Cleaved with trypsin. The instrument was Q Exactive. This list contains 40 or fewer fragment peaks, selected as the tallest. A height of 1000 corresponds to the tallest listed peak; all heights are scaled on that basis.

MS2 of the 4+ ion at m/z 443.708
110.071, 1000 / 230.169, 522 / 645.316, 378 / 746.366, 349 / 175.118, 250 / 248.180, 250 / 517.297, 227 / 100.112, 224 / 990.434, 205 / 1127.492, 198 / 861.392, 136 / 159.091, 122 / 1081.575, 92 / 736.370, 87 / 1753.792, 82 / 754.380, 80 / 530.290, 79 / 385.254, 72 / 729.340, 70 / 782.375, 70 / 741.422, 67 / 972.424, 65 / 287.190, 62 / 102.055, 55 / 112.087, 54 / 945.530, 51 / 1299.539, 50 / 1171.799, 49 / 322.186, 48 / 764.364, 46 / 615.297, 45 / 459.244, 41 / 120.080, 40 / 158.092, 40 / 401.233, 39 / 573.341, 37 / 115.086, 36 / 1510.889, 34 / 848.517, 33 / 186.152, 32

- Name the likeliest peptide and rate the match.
  [+229.1629]-GWGDHEDGGDRWR
Probability: 99%
Alternatives: -

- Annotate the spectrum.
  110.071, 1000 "imm. H" / 230.169, 522 "intact tag" / 645.316, 378 "b4" / 746.366, 349 "y6" / 175.118, 250 "y1" / 248.180, 250 "none" / 517.297, 227 "y3" / 100.112, 224 "none" / 990.434, 205 "y8" / 1127.492, 198 "y9" / 861.392, 136 "y7" / 159.091, 122 "imm. W" / 1081.575, 92 "none" / 736.370, 87 "none" / 1753.792, 82 "none" / 754.380, 80 "a5" / 530.290, 79 "b3" / 385.254, 72 "none" / 729.340, 70 "y6-NH3" / 782.375, 70 "b5" / 741.422, 67 "none" / 972.424, 65 "y8-H2O" / 287.190, 62 "b1" / 102.055, 55 "imm. E" / 112.087, 54 "imm. R-NH3" / 945.530, 51 "none" / 1299.539, 50 "y11" / 1171.799, 49 "none" / 322.186, 48 "none" / 764.364, 46 "b5-H2O" / 615.297, 45 "y4-NH3" / 459.244, 41 "none" / 120.080, 40 "none" / 158.092, 40 "y1-NH3" / 401.233, 39 "none" / 573.341, 37 "none" / 115.086, 36 "none" / 1510.889, 34 "none" / 848.517, 33 "none" / 186.152, 32 "none"